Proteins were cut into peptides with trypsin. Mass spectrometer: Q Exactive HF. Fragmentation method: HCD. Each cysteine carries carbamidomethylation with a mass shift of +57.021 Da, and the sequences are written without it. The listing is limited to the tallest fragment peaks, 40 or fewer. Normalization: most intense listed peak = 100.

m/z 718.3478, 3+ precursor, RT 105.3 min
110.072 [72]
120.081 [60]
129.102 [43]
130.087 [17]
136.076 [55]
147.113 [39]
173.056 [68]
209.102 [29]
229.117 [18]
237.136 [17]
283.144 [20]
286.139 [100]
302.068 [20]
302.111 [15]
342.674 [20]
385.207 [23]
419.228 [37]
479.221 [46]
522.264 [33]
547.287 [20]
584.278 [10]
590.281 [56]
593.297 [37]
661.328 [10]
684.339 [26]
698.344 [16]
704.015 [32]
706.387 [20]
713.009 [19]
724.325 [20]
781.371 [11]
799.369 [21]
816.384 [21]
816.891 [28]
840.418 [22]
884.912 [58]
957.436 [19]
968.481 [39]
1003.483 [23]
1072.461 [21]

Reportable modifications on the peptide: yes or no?
Yep: carbamylation on the N-terminus.

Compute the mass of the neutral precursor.
2152.022 Da, calculated as (m/z − 1.00728) × 3.

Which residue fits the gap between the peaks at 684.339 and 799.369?
gap=115.030; residue=aspartate (D); residue mass=115.027

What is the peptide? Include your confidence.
{"[+43.0058]-ELVHALFDIDSADHQSNAK": "90%"}

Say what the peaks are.
110.072: imm H, 120.081: imm F, 129.102: y1-H2O, 130.087: y1-NH3, 147.113: y1, 173.056: b1, 209.102: int(HA), 229.117: int(DI), 237.136: int(VH), 286.139: b2, 342.674: y6++, 385.207: b3, 419.228: y4, 479.221: y9++, 522.264: b4, 547.287: y5, 584.278: y11-H2O++, 590.281: y16+++, 593.297: b5, 684.339: y6, 706.387: b6, 724.325: y13++, 799.369: y7, 816.384: y15++, 816.891: y15++ isotope, 884.912: y16++, 957.436: y9, 968.481: b8, 1072.461: y10